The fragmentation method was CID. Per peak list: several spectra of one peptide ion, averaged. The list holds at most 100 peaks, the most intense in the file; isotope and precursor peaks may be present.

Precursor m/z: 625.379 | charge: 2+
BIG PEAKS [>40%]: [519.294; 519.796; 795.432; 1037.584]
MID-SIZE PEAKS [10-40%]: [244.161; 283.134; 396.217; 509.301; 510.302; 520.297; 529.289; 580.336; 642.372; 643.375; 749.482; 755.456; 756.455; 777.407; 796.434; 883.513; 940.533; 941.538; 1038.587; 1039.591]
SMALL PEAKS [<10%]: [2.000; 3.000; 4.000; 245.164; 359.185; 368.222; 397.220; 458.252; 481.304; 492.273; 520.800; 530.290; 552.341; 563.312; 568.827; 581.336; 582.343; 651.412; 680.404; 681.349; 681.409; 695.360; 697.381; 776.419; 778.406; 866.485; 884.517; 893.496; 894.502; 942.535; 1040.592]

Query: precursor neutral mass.
It is 1248.743 Da, since (m/z − 1.00728) × 2 gives that value.

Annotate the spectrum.
244.16 y2 +PK, 359.19 y3 +D, 458.25 y4 +V, 529.29 y5 +A, 642.37 y6 +L, 755.46 y7 +L, 883.51 y8 +Q, 940.53 y9 +G, 1037.58 y10 +P, 519.29 y10++, 568.83 y11++ +V, 866.49 y8-NH3, 283.13 internal PGQ, 396.22 internal PGQL, 509.30 internal PGQLL, 580.34 internal PGQLLA, 245.16 y2 isotope, 397.22 internal PGQL isotope, 510.30 internal PGQLL isotope, 519.80 y10++ isotope, 520.30 y10++ 2nd isotope, 520.80 y10++ 3rd isotope, 530.29 y5 isotope, 581.34 internal PGQLLA isotope, 582.34 internal PGQLLA 2nd isotope, 643.38 y6 isotope, 756.46 y7 isotope, 884.52 y8 isotope, 941.54 y9 isotope, 942.54 y9 2nd isotope, 1038.59 y10 isotope, 1039.59 y10 2nd isotope, 1040.59 y10 3rd isotope

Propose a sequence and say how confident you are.
IVPGQLLAVDPK 99%

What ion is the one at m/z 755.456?
Ion: y7. m/z: 755.456. Corresponds to the last 7 residues (LLAVDPK), charge 1+.

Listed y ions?
y2, y3, y4, y5, y6, y7, y8, y9, y10 and y11.